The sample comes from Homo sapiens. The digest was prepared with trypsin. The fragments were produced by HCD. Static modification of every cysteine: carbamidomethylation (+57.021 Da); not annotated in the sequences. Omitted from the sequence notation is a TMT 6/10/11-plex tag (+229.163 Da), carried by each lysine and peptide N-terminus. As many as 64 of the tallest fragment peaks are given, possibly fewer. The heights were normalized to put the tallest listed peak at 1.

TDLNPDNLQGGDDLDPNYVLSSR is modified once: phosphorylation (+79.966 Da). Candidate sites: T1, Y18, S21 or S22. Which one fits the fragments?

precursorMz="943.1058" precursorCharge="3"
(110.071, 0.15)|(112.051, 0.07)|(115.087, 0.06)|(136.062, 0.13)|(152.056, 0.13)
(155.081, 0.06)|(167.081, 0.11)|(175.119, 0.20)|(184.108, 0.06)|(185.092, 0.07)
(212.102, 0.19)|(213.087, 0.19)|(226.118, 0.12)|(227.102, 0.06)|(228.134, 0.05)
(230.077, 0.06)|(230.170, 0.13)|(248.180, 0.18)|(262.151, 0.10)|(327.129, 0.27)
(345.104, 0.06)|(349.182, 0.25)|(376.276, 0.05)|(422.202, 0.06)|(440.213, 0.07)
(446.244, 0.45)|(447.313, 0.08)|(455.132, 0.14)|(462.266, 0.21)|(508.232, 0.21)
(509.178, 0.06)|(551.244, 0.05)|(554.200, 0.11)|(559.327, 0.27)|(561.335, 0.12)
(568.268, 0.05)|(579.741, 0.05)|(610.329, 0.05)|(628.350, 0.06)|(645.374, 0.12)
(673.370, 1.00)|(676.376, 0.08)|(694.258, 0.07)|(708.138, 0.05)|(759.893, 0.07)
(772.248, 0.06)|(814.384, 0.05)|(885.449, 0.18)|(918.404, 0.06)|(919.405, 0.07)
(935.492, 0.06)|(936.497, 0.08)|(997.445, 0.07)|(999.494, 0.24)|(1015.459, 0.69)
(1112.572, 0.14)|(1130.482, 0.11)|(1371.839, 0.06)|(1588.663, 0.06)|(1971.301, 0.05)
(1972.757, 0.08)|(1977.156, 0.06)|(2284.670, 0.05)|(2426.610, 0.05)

The signal assigned to y3 at 349.182, y4 at 462.266 and y5 at 561.335 is compatible with Y18 and not with S21. Y18 fits y3 at 349.182, y4 at 462.266 and y5 at 561.335; the alternative, S22, fails to. Localization to Y18 is in line with b2 at 446.244, b4 at 673.370 and y8 at 1015.459; localization to T1 is not. It is on Y18, making the peptide TDLNPDNLQGGDDLDPNY(ph)VLSSR.

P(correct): 0.99
Annotation:
- y1, 175.119
- y2, 262.151
- y3, 349.182
- y4, 462.266
- y5, 561.335
- y7, 918.404
- y8, 1015.459
- y8²⁺, 508.232
- y9, 1130.482
- b2, 446.244
- b3, 559.327
- b4, 673.370
- b6, 885.449
- b7, 999.494
- b8, 1112.572
- y8-H2O, 997.445
- a4, 645.374
- internal NP-CO, 184.108
- internal PD-CO, 185.092
- internal NP, 212.102
- internal PD, 213.087
- internal LN, 228.134
- internal DN, 230.077
- internal NPD, 327.129
- internal GGDD, 345.104
- internal DLNP, 440.213
- internal PNY(ph), 455.132
- internal PNY(ph)V, 554.200
- internal PDNLQ, 568.268
- whole tag, 230.170